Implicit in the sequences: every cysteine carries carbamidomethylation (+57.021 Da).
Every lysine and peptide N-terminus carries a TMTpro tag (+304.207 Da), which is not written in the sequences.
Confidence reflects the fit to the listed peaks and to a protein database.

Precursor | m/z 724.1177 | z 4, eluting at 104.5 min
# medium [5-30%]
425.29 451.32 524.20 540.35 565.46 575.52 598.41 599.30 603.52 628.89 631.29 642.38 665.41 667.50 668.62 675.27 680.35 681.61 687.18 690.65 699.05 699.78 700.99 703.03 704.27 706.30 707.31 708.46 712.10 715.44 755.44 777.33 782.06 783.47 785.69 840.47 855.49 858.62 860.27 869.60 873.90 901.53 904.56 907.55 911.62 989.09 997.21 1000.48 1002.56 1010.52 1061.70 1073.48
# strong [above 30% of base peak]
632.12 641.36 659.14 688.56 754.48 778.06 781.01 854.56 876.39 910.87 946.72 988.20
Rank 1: LQEGYDHSYYFIATFITDHIR (high)
Elemental formula: C129[13C]7H194N30[15N]2O38
Calculated mass: 2892.4407 Da
Mass error: +0.3 ppm
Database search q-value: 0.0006
From protein: S-formylglutathione hydrolase (ESD, P10768)
Taxon: Homo sapiens
Residues the ladder does not order: L1-D6, S8-Y10, H19-R21
Explained peaks: 425.29: y3; 540.35: y4; 641.36: y5; 754.48: y6; 901.53: y7; 1002.56: y8; 1073.48: y9; 667.50: y11(2+); 873.90: y14(2+); 1010.52: b6; 781.01: b10(2+); 854.56: b11(2+); 910.87: b12(2+); 946.72: b13(2+); 997.21: b14(2+); 988.20: b14-H2O(2+); 642.38: y5 M+1; 755.44: y6 M+1

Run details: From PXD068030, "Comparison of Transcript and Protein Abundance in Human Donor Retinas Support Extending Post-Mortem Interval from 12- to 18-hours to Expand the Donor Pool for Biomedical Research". Taxonomy: Homo sapiens. Sample details: material: retina (macular punch inferior to fovea); mixed in multiplex: post-mortem interval 12 h and 18 h, 7 donors; fraction: high pH fraction 32% acetonitrile. The sample was digested using trypsin. Spectra were acquired by CID fragmentation; the instrument was Orbitrap Eclipse. Fragment tolerance: 0.5 m/z.